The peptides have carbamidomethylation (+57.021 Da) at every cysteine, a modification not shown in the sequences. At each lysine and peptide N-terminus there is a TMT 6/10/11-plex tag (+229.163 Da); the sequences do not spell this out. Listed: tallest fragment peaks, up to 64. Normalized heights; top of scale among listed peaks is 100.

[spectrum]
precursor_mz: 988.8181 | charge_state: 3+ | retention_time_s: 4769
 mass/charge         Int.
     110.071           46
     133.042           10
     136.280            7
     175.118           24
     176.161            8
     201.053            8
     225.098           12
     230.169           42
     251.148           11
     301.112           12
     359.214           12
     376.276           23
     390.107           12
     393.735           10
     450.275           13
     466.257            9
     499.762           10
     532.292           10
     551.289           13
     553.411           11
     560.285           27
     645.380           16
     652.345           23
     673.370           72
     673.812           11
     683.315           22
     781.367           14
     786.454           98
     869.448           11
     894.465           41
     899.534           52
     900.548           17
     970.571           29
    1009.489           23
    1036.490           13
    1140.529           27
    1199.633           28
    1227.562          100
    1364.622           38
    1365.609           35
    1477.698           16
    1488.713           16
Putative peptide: ENSLILAGGDCQLHSMDLETGAFTR [high]
Formula: C122[13C]4H203N34[15N]O43S2
Precursor error: +0.2 ppm
Explained intensity: 77%
Bonds covered: 16 of 24
Source protein: THO complex subunit 6 homolog (Thoc6, Q5U4D9)
Organism: Mus musculus
Neutral mass: 2963.432 Da
Order not shown by the fragments: N2-S3, G8-D10, C11-Q12, L18-E19, G21-T24
Ion assignments: 175.118 -> y1, 551.289 -> y5, 652.345 -> y6, 894.465 -> y8, 1009.489 -> y9, 1140.529 -> y10, 1227.562 -> y11, 1364.622 -> y12, 1477.698 -> y13, 359.214 -> b1, 560.285 -> b3, 673.370 -> b4, 786.454 -> b5, 899.534 -> b6, 970.571 -> b7, 1199.633 -> b10, 869.448 -> b14(2+), 673.812 -> y12-H2O(2+), 532.292 -> a3, 225.098 -> internal HS, 251.148 -> internal LH, 301.112 -> internal AGGD, 390.107 -> internal GGDC, 110.071 -> imm H, 133.042 -> imm C(cam), 230.169 -> whole tag

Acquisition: Organisms in this study: Homo sapiens and Mus musculus. Recorded for this sample: method: TMT isobaric labelling, high pH reversed-phase fractionation, nanoLC-MS/MS DDA; fraction: fraction 10. Proteins were subjected to digestion with trypsin. Frag. method: HCD.